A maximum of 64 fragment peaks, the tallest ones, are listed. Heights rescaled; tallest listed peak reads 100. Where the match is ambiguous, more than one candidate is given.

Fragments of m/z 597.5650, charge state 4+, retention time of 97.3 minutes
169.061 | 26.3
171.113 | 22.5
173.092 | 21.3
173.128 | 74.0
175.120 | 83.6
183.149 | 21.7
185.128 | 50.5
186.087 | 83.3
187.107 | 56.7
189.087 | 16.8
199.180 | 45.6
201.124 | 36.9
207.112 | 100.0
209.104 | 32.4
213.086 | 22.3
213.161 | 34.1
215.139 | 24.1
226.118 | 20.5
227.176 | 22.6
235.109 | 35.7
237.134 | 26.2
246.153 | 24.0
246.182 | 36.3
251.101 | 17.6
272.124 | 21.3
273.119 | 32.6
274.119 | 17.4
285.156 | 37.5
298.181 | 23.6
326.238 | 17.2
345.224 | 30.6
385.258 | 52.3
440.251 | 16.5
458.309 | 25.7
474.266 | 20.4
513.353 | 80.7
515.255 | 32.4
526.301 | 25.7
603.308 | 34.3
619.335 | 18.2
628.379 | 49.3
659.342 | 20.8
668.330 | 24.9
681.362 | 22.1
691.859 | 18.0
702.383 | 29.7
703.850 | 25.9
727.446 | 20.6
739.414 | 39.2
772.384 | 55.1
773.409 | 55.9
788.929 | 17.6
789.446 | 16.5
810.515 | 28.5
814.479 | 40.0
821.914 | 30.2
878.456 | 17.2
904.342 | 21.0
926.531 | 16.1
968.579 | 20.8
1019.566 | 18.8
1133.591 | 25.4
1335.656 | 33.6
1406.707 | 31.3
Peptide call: FSGQVLLVHASDN[+0.9840]GFSVDKPLR (prob. 0.80)
Neutral mass: 2386.231 Da
Peak assignments: y1 at 175.120, a2 at 207.112, b2 at 235.109, internal-SGQ at 273.119, b3-H2O at 274.119, internal-GQV at 285.156, y3 at 385.258, internal-VDKP at 440.251, y4 at 513.353, y14+++ at 515.255, y5 at 628.379, y12++ at 668.330, y13++ at 703.850, y6 at 727.446, y14++ at 772.384, y7 at 814.479, y15++ at 821.914, y16++ at 878.456, y10 at 1133.591, y12 at 1335.656, y13 at 1406.707

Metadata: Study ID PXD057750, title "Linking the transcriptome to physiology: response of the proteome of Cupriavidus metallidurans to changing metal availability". Source species: Cupriavidus metallidurans CH34. Conditions of this sample: medium: Tris-buffered mineral salt medium with sodium gluconate. Proteins were cut into peptides with trypsin. Setup: Orbitrap Exploris 480, HCD.